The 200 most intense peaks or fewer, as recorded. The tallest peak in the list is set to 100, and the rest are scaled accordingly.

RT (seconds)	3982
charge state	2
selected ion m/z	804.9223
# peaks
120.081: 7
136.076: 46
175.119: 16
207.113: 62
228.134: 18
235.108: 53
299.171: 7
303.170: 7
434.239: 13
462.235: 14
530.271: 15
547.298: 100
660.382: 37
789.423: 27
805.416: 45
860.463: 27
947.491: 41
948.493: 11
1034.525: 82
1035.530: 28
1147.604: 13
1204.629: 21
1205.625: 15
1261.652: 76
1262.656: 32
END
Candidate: AYIGGLSSAEIPQFR (99%)
Calculated mass: 1607.8308 Da
Precursor mass error: -0.4 ppm
Explained intensity: 93%
Bonds covered: 11 of 14
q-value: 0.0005
Neutral mass: 1607.830 Da
Residues whose order the peaks leave open: A1-Y2, P12-F14
Assigned peaks: y4 at 547.30 | y9 at 1034.53 | y12 at 1261.65 | a2 at 207.11 | b2 at 235.11 | imm(Y) at 136.08 | y8 at 947.49 | y5 at 660.38 | y12+i at 1262.66 | y9+i at 1035.53 | y7 at 860.46 | y6 at 789.42 | y11 at 1204.63 | int(IGG) at 228.13 | y1 at 175.12 | y11+i at 1205.63 | y4-17 at 530.27 | b5 at 462.24 | y10 at 1147.60 | a5 at 434.24 | y8+i at 948.49 | imm(F) at 120.08

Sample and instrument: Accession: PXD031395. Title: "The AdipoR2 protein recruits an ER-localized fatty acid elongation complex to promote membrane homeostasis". The study covers Caenorhabditis elegans and Homo sapiens. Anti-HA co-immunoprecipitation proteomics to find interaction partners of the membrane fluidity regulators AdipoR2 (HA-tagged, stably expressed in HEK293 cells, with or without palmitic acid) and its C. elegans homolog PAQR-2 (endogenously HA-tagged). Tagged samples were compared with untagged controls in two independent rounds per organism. Enzyme: trypsin. Precursor fragmentation: HCD.